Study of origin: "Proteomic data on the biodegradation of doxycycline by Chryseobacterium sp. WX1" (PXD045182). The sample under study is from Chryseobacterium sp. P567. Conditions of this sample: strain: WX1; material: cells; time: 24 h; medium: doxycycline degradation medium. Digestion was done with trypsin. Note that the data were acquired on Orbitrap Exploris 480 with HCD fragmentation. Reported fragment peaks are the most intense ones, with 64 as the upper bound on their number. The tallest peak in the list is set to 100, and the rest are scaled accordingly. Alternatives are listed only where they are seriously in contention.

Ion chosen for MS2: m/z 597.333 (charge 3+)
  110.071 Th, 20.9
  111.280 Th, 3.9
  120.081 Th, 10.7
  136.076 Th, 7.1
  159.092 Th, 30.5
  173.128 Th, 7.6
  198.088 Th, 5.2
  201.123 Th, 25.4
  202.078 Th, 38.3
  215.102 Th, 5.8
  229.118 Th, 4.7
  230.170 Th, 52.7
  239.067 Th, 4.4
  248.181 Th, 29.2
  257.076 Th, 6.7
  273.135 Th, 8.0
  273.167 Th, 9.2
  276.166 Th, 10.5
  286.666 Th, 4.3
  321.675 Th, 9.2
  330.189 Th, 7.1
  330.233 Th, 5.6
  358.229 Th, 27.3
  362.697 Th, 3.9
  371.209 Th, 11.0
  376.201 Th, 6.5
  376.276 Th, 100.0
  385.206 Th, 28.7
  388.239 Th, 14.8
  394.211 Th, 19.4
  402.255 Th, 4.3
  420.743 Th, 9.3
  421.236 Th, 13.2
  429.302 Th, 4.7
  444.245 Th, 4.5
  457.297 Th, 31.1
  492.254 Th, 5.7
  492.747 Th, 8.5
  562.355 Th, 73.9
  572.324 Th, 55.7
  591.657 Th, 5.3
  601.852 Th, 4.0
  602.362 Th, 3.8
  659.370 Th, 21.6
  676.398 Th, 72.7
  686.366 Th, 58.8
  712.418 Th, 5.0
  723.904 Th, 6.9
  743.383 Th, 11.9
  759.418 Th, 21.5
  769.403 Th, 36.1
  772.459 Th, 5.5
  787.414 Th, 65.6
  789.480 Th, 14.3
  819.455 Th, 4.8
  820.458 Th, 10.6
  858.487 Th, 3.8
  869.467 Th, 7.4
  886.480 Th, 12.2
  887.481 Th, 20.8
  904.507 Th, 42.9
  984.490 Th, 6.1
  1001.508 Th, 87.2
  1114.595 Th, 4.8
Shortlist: {"(tmt)-QVDNTVDINWK(tmt)": "very high"}
Formula: C74[13C]8H130N18[15N]2O24; Monoisotopic mass: 1788.9776 Da; Share of listed intensity explained: 73%; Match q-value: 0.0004
Identified fragments: [(159.092, "immonium W"), (173.128, "TV-CO internal"), (201.123, "TV internal"), (215.102, "VD internal"), (229.118, "DI internal"), (230.170, "intact tag"), (273.167, "y2-NH3++"), (330.189, "y3-NH3++"), (330.233, "a1"), (358.229, "b1"), (376.276, "y1"), (429.302, "a2"), (444.245, "y5-NH3++"), (457.297, "b2"), (562.355, "y2"), (572.324, "b3"), (591.657, "precursor-NH3+++"), (659.370, "y3-NH3"), (676.398, "y3"), (686.366, "b4"), (759.418, "a5"), (769.403, "b5-H2O"), (772.459, "y4-NH3"), (787.414, "b5"), (789.480, "y4"), (858.487, "a6"), (886.480, "b6"), (887.481, "y5-NH3"), (904.507, "y5"), (984.490, "b7-NH3"), (1001.508, "b7"), (1114.595, "b8")]